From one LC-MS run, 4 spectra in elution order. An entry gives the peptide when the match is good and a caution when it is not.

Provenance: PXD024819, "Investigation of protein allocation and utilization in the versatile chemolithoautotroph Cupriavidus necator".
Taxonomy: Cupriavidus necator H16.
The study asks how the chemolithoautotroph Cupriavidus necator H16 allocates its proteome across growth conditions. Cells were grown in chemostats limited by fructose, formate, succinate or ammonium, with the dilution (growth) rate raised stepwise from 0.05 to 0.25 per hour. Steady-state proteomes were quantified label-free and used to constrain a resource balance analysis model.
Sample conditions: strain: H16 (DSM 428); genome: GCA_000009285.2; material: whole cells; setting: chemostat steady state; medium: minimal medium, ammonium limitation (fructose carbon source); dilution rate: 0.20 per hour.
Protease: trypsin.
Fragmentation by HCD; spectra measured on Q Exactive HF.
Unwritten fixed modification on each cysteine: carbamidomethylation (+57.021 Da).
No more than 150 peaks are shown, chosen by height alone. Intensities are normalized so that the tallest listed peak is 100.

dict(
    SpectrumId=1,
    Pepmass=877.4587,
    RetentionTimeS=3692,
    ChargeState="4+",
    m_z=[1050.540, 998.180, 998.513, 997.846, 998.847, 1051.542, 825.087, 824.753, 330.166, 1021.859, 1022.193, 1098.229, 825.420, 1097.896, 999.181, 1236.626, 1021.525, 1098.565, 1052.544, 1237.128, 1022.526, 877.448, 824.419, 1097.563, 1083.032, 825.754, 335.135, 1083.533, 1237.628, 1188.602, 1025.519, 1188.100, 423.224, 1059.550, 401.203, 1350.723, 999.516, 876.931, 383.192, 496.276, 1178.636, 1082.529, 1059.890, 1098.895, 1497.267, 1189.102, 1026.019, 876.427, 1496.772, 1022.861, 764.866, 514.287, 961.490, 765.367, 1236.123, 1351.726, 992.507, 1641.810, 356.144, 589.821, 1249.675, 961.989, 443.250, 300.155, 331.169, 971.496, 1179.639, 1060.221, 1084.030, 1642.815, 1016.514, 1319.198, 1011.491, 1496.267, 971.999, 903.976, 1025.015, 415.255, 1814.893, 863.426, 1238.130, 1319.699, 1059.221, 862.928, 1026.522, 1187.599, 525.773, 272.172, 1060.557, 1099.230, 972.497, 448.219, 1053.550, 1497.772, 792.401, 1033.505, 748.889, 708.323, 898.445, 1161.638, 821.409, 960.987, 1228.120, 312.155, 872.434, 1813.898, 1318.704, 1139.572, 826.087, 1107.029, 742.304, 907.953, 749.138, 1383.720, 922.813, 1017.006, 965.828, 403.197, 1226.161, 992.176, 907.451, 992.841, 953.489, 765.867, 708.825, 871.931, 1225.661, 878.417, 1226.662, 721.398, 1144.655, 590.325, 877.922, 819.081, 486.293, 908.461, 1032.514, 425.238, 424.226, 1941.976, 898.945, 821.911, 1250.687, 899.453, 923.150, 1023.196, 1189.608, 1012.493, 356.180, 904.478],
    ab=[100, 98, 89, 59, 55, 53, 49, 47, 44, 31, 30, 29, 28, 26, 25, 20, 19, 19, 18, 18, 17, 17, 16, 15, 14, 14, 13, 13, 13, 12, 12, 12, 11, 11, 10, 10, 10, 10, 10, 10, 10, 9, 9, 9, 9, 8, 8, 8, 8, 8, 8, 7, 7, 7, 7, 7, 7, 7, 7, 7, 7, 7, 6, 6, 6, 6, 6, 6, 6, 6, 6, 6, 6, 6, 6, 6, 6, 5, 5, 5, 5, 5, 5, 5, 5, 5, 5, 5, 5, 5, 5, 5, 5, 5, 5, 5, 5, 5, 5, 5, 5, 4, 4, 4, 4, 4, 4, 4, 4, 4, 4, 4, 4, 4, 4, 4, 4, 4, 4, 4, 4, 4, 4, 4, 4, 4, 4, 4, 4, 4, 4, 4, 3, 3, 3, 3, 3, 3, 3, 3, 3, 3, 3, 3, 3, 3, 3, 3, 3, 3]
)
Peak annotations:
m/z 721.398: y6
m/z 953.489: y8
m/z 1050.540: y9
m/z 525.773: y9^2
m/z 1178.636: y10
m/z 589.821: y10^2
m/z 1249.675: y11
m/z 1350.723: y12
m/z 1225.661: y21^2
m/z 1318.704: y22^2
m/z 1496.267: y25^2
m/z 997.846: y25^3
m/z 1059.221: y27^3
m/z 1097.563: y28^3
m/z 330.166: b3
m/z 443.250: b4
m/z 514.287: b5
m/z 312.155: b3-18
m/z 425.238: b4-18
m/z 496.276: b5-18
m/z 415.255: a4
m/z 486.293: a5
m/z 300.155: internal-DLA
m/z 356.144: internal-PEE
m/z 448.219: internal-YVAN
m/z 742.304: internal-PEEWEA
m/z 331.169: b3+i
m/z 590.325: y10^2+i
m/z 998.180: y25^3+i
m/z 998.513: y25^3+2i
m/z 998.847: y25^3+3i
m/z 1051.542: y9+i
m/z 1052.544: y9+2i
m/z 1053.550: y9+3i
m/z 1059.550: y27^3+i
m/z 1059.890: y27^3+2i
m/z 1060.221: y27^3+3i
m/z 1097.896: y28^3+i
m/z 1098.229: y28^3+2i
m/z 1098.565: y28^3+3i
m/z 1179.639: y10+i
m/z 1226.161: y21^2+i
m/z 1226.662: y21^2+2i
m/z 1250.687: y11+i
m/z 1319.198: y22^2+i
m/z 1319.699: y22^2+2i
m/z 1351.726: y12+i
m/z 1496.772: y25^2+i
m/z 1497.267: y25^2+2i
m/z 1497.772: y25^2+3i
Proposed peptide: TLDLAPEEWEAIRPFCLITAKPTMYVANVR at M+2, very high
Modified residues: only the fixed ones
Molecular formula: C159H250N40O45S2

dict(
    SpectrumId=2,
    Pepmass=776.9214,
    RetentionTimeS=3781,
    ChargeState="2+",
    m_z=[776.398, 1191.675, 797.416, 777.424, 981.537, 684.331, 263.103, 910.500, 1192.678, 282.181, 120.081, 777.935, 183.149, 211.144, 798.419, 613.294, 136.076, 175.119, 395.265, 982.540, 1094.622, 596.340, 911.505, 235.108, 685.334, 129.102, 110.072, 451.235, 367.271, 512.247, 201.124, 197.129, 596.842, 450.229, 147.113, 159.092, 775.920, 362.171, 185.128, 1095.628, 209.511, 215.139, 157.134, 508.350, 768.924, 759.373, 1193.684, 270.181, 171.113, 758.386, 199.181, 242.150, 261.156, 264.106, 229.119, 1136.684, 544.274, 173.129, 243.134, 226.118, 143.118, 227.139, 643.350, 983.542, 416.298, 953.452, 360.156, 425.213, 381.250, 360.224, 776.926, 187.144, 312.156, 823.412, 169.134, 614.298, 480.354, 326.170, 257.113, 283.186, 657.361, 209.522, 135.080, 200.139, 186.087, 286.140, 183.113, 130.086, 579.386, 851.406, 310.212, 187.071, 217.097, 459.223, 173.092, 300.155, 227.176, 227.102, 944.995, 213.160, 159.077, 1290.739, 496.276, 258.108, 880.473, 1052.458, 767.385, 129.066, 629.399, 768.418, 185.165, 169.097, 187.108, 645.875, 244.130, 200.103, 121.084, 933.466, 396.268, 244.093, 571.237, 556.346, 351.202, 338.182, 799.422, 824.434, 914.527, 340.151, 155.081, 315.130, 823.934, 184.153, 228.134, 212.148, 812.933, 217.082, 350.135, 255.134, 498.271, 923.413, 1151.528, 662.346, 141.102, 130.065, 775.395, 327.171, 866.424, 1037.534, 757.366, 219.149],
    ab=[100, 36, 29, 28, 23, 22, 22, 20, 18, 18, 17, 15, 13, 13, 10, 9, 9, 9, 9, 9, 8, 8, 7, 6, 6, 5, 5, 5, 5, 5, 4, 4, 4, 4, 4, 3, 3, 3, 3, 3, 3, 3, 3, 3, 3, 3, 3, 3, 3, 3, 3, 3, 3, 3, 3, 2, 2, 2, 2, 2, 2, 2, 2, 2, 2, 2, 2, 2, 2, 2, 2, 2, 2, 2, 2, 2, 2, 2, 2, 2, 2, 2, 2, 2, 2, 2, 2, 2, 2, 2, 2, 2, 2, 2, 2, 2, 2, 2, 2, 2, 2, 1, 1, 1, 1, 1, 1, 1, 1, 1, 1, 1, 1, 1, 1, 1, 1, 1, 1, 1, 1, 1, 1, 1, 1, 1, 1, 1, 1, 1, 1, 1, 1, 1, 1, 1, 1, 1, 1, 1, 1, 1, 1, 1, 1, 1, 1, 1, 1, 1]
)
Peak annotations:
m/z 175.119: y1
m/z 338.182: y2
m/z 425.213: y3
m/z 512.247: y4
m/z 613.294: y5
m/z 684.331: y6
m/z 797.416: y7
m/z 910.500: y8
m/z 981.537: y9
m/z 1094.622: y10
m/z 1191.675: y11
m/z 596.340: y11^2
m/z 1290.739: y12
m/z 645.875: y12^2
m/z 263.103: b2
m/z 362.171: b3
m/z 459.223: b4
m/z 643.350: b6
m/z 235.108: a2
m/z 776.926: precursor^2
m/z 155.081: internal-AT-18
m/z 157.134: internal-LA-28
m/z 169.134: internal-VP-28
m/z 173.092: internal-AT
m/z 183.149: internal-PL-28
m/z 185.128: internal-LA
m/z 197.129: internal-VP
m/z 199.181: internal-IL-28
m/z 211.144: internal-PL
m/z 227.176: internal-IL
m/z 282.181: internal-PLA
m/z 310.212: internal-VPL
m/z 312.156: internal-DVP
m/z 381.250: internal-VPLA
m/z 395.265: internal-PLAI
m/z 508.350: internal-PLAIL
m/z 579.386: internal-PLAILA
m/z 120.081: Imm-F
m/z 136.076: Imm-Y
m/z 121.084: Imm-F+i
m/z 184.153: internal-PL-28+i
m/z 212.148: internal-PL+i
m/z 264.106: b2+i
m/z 283.186: internal-PLA+i
m/z 396.268: internal-PLAI+i
m/z 596.842: y11^2+i
m/z 614.298: y5+i
m/z 685.334: y6+i
m/z 798.419: y7+i
m/z 799.422: y7+2i
m/z 911.505: y8+i
m/z 982.540: y9+i
m/z 983.542: y9+2i
m/z 1095.628: y10+i
m/z 1192.678: y11+i
m/z 1193.684: y11+2i
Proposed peptide: FDVPLAILATSSYR, very high
Modified residues: none
Molecular formula: C72H113N17O21

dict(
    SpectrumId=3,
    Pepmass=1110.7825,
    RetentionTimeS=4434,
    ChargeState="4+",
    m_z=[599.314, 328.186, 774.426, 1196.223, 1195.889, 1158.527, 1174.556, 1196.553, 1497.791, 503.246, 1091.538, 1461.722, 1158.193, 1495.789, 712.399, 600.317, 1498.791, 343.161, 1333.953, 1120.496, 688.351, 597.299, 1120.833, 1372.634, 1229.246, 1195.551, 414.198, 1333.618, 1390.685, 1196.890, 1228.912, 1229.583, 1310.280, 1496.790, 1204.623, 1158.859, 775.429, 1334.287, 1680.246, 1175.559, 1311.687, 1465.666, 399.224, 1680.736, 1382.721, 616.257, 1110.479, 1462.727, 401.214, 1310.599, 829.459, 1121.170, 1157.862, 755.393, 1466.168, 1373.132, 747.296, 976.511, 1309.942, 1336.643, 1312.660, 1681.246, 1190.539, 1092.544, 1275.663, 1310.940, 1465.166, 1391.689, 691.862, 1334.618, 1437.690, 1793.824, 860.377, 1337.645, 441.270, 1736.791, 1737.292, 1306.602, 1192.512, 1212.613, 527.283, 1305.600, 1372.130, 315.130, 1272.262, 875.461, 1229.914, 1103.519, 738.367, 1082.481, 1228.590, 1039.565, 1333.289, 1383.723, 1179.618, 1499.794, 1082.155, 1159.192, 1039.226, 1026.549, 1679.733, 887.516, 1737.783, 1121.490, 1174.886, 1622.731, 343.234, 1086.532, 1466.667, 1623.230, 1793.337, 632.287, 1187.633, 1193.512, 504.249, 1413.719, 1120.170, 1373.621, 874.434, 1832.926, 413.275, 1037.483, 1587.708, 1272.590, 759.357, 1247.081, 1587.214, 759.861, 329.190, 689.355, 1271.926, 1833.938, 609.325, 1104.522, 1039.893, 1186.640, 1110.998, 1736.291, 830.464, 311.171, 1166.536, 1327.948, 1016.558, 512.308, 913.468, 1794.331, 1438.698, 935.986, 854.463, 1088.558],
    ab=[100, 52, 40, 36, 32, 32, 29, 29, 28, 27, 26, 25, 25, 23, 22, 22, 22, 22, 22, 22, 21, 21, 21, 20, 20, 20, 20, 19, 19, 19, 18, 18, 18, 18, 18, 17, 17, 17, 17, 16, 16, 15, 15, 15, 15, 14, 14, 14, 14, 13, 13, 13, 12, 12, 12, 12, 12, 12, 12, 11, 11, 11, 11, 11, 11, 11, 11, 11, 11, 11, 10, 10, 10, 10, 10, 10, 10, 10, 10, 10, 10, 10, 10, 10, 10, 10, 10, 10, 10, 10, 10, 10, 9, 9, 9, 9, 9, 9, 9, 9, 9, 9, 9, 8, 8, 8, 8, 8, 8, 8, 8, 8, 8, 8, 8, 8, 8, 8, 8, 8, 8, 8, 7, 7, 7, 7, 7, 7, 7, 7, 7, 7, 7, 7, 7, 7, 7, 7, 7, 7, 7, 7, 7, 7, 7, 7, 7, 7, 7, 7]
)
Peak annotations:
m/z 774.426: y6
m/z 887.516: y7
m/z 1016.558: y8
m/z 1179.618: y9
m/z 1413.719: y11
m/z 1372.130: y24^2
m/z 1465.166: y25^2
m/z 1679.733: y29^2
m/z 1120.170: y29^3
m/z 1736.291: y30^2
m/z 1157.862: y30^3
m/z 1195.551: y31^3
m/z 1228.590: y32^3
m/z 1333.289: y35^3
m/z 328.186: b3
m/z 441.270: b4
m/z 512.308: b5
m/z 755.393: b7
m/z 854.463: b8
m/z 1306.602: y22-17^2
m/z 609.325: b6-17
m/z 738.367: b7-17
m/z 413.275: a4
m/z 315.130: internal-ANE
m/z 343.161: internal-NEV
m/z 399.224: internal-DVIA
m/z 414.198: internal-ANEV
m/z 329.190: b3+i
m/z 775.429: y6+i
m/z 1120.496: y29^3+i
m/z 1120.833: y29^3+2i
m/z 1121.170: y29^3+3i
m/z 1158.193: y30^3+i
m/z 1158.527: y30^3+2i
m/z 1158.859: y30^3+3i
m/z 1195.889: y31^3+i
m/z 1196.223: y31^3+2i
m/z 1196.553: y31^3+3i
m/z 1333.618: y35^3+i
m/z 1333.953: y35^3+2i
m/z 1334.287: y35^3+3i
m/z 1372.634: y24^2+i
m/z 1373.132: y24^2+2i
m/z 1465.666: y25^2+i
m/z 1466.168: y25^2+2i
m/z 1466.667: y25^2+3i
m/z 1680.246: y29^2+i
m/z 1680.736: y29^2+2i
m/z 1681.246: y29^2+3i
m/z 1736.791: y30^2+i
m/z 1737.292: y30^2+2i
m/z 1737.783: y30^2+3i
Proposed peptide: LDVIANEVLLDANEWGGHLAAMASEEM[Oxidation]ESFYEIPNRYPK at M+2, low; alternatively LDVIANEVLLDANEWGGHLAAM[Oxidation]ASEEMESFYEIPNRYPK at M+2, low

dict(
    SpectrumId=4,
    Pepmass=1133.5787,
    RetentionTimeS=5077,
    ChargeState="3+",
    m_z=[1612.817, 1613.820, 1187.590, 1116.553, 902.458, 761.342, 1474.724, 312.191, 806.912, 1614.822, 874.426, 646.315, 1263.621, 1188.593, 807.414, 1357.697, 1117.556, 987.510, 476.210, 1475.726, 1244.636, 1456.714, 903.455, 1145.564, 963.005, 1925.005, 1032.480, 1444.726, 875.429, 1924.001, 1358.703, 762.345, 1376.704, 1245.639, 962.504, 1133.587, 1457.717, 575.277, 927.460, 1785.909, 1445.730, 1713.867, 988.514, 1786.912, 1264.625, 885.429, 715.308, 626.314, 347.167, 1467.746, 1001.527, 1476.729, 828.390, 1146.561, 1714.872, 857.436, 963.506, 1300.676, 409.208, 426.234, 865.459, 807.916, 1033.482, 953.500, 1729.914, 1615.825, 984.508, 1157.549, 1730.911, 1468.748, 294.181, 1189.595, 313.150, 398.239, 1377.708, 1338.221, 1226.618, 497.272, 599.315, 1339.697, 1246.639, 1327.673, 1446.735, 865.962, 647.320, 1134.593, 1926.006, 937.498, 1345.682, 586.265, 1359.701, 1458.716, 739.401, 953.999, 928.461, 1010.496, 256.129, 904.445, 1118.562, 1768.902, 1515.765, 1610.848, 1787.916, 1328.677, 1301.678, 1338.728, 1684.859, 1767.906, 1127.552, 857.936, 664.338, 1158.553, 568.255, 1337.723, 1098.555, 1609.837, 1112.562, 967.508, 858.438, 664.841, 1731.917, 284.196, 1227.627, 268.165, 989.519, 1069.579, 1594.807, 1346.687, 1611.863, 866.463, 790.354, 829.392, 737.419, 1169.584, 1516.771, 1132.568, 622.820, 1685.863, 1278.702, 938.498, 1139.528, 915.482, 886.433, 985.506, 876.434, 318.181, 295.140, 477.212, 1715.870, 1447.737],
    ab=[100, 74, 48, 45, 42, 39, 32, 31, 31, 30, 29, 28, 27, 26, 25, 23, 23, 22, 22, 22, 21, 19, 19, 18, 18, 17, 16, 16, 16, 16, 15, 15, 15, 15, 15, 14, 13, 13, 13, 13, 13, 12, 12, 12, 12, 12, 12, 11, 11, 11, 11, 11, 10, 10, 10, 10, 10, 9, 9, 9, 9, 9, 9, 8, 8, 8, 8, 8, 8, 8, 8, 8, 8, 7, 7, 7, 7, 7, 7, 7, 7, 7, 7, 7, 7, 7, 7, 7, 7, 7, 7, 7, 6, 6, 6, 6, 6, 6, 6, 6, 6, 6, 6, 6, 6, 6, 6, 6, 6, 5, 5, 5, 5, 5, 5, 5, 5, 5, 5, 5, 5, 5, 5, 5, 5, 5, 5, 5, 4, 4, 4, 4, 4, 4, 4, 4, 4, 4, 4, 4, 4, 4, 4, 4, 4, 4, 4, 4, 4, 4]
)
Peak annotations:
m/z 347.167: y3
m/z 476.210: y4
m/z 575.277: y5
m/z 646.315: y6
m/z 761.342: y7
m/z 874.426: y8
m/z 987.510: y9
m/z 1116.553: y10
m/z 1187.590: y11
m/z 1300.676: y12
m/z 1357.697: y13
m/z 1444.726: y14
m/z 1515.765: y15
m/z 1612.817: y16
m/z 806.912: y16^2
m/z 1713.867: y17
m/z 857.436: y17^2
m/z 1924.001: y19
m/z 962.504: y19^2
m/z 318.181: b3
m/z 790.354: b8
m/z 1032.480: b10
m/z 1145.564: b11
m/z 1244.636: b12
m/z 1345.682: b13
m/z 1474.724: b14
m/z 1684.859: b16
m/z 1785.909: b17
m/z 1169.584: y11-18
m/z 1594.807: y16-18
m/z 953.500: y19-18^2
m/z 885.429: b9-18
m/z 1226.618: b12-18
m/z 1327.673: b13-18
m/z 1456.714: b14-18
m/z 1767.906: b17-18
m/z 1446.735: a14
m/z 256.129: internal-PAS
m/z 268.165: internal-GLP
m/z 294.181: internal-PLT-18
m/z 312.191: internal-PLT
m/z 313.150: internal-PASG
m/z 426.234: internal-PASGI
m/z 497.272: internal-PASGIA
m/z 586.265: internal-PCGGTI
m/z 477.212: y4+i
m/z 647.320: y6+i
m/z 762.345: y7+i
m/z 807.414: y16^2+i
m/z 807.916: y16^2+2i
m/z 857.936: y17^2+i
m/z 858.438: y17^2+2i
m/z 875.429: y8+i
m/z 876.434: y8+2i
m/z 886.433: b9-18+i
m/z 953.999: y19-18^2+i
m/z 963.005: y19^2+i
m/z 963.506: y19^2+2i
m/z 988.514: y9+i
m/z 989.519: y9+2i
m/z 1033.482: b10+i
m/z 1117.556: y10+i
m/z 1118.562: y10+2i
m/z 1146.561: b11+i
m/z 1188.593: y11+i
m/z 1189.595: y11+2i
m/z 1227.627: b12-18+i
m/z 1245.639: b12+i
m/z 1246.639: b12+2i
m/z 1301.678: y12+i
m/z 1328.677: b13-18+i
m/z 1346.687: b13+i
m/z 1358.703: y13+i
m/z 1359.701: y13+2i
m/z 1445.730: y14+i
m/z 1447.737: a14+i
m/z 1457.717: b14-18+i
m/z 1458.716: b14-18+2i
m/z 1475.726: b14+i
m/z 1476.729: b14+2i
m/z 1516.771: y15+i
m/z 1613.820: y16+i
m/z 1614.822: y16+2i
m/z 1615.825: y16+3i
m/z 1685.863: b16+i
m/z 1714.872: y17+i
m/z 1715.870: y17+2i
m/z 1768.902: b17-18+i
m/z 1786.912: b17+i
m/z 1787.916: b17+2i
m/z 1925.005: y19+i
m/z 1926.006: y19+2i
Proposed peptide: FGLPCGGTIELVTEPLTPASGIAELLDAVEN[Deamidated]GR at M+1, high
Modified residues: deamidation on N31
Molecular formula: C149H241N37O51S